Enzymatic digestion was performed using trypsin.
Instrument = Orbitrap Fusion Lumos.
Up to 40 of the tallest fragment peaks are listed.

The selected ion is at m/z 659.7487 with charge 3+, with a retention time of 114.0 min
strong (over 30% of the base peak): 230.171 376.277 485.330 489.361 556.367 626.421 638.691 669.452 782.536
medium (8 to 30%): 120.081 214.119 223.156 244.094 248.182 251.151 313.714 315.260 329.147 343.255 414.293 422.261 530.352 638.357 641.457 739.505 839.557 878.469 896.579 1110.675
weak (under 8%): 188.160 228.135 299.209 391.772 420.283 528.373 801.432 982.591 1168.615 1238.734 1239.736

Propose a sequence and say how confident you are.
1. [TMT6plex]-LAAAILGGVDQIHIK[TMT6plex]: firm

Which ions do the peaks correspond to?
214.119 [internal-AAA], 223.156 [internal-IH-28], 228.135 [internal-LGG], 230.171 [tag ion], 244.094 [internal-DQ], 251.151 [internal-IH], 313.714 [y3(2+)], 315.260 [a1], 329.147 [internal-GGVD], 343.255 [b1], 376.277 [y1], 414.293 [b2], 485.330 [b3], 489.361 [y2], 528.373 [a4], 556.367 [b4], 626.421 [y3], 641.457 [a5], 669.452 [b5], 739.505 [y4], 782.536 [b6], 839.557 [b7], 896.579 [b8], 982.591 [y6], 1110.675 [b10], 1238.734 [b11], 1239.736 [b11+i]

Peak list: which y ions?
y1, y2, y3, y4 and y6.